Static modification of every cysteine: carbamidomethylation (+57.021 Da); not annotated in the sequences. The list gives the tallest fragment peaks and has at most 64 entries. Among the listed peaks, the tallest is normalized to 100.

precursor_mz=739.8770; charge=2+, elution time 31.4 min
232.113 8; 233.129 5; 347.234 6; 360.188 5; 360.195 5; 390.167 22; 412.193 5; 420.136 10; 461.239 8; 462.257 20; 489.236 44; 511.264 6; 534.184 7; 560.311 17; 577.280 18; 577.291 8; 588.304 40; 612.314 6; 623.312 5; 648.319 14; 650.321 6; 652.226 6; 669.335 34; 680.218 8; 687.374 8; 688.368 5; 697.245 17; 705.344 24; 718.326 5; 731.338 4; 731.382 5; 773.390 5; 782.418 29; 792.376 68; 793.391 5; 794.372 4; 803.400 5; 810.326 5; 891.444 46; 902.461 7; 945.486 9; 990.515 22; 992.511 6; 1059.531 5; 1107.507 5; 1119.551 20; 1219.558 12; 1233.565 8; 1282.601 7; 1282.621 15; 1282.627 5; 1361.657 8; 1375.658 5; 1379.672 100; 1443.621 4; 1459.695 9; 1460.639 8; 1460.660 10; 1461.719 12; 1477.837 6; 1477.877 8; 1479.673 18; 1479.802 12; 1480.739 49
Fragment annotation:
* 347.23 = y3 +TVK
* 462.26 = y4 +D
* 577.28 = y5 +N[Deamidated]
* 648.32 = y6 +A
* 705.34 = y7 +G
* 792.38 = y8 +S
* 891.44 = y9 +V
* 990.52 = y10 +V
* 1119.55 = y11 +E
* 1282.62 = y12 +Y
* 1379.67 = y13 +P
* 360.19 = b3 +VPY
* 489.24 = b4 +E
* 588.30 = b5 +V
* 687.37 = b6 +V
* 902.46 = b9 +SGA
* 1233.57 = b12 +N[Deamidated]DT
* 1361.66 = y13-H2O
* 461.24 = a4
* 560.31 = a5
* 390.17 = PYE internal
Top hit: VPYEVVSGAN[Deamidated]DTVK [almost certain, 99%]
PTMs: deamidation on N10; Formula: C65H103N15O24; Monoisotopic mass: 1477.7300 Da; Precursor mass error: +6.4 ppm; Explained intensity: 57%; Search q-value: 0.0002; Measured neutral mass: 1477.739 Da; Residues whose order the peaks leave open: V13-K14

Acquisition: The origin of the sample is Chryseobacterium nematophagum. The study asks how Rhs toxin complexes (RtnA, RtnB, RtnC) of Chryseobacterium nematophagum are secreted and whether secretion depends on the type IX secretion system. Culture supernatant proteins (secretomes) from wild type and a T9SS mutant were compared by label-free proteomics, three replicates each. Recorded for this sample: material: culture supernatant (secreted proteins); time: overnight culture; extract: TCA precipitation. Protease used: trypsin. Analysis was carried out on timsTOF HT.